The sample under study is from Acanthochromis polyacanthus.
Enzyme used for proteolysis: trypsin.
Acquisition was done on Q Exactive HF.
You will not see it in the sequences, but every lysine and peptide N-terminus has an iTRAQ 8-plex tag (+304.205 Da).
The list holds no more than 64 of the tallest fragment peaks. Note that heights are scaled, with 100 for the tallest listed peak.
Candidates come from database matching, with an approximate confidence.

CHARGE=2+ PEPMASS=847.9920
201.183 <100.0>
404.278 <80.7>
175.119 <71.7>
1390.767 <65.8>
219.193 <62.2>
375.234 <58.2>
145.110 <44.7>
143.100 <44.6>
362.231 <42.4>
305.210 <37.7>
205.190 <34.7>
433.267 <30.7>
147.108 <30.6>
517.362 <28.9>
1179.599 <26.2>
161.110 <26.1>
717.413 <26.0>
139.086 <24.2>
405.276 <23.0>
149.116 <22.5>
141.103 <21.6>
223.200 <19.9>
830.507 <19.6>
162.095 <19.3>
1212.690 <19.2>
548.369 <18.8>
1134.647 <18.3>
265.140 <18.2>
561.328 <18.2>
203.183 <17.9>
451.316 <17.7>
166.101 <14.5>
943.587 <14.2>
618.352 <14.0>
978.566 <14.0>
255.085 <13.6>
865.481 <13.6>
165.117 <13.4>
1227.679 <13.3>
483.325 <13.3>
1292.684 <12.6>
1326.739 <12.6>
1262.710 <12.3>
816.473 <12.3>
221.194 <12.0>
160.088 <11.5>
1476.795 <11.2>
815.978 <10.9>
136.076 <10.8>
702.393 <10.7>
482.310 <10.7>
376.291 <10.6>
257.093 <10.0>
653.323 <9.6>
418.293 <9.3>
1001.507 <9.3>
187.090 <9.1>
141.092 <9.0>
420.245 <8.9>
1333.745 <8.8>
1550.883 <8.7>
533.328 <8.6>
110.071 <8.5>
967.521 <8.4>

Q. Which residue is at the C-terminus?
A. The residue is arginine (R).

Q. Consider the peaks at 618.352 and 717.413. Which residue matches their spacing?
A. The two peaks differ by 99.061; this matches valine (V), residue mass 99.068.

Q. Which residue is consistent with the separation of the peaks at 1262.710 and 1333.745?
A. Spacing 71.035 -> alanine (A), residue mass 71.037.

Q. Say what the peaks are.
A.
175.119	y1 +R
375.234	y3 +VT
653.323	y5 +YD
865.481	y7 +LV
978.566	y8 +I
1134.647	y10 +GV
1262.710	y11 +Q
1333.745	y12 +A
362.231	b1 +G
433.267	b2 +A
561.328	b3 +Q
618.352	b4 +G
717.413	b5 +V
830.507	b6 +I
943.587	b7 +L
405.276	a2
533.328	a3
136.076	imm. Y
305.210	cleaved tag

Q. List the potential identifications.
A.
1. GAQGVILVYDVTR: 0.99

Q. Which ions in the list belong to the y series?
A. y1, y3, y5, y7, y8, y10, y11 and y12.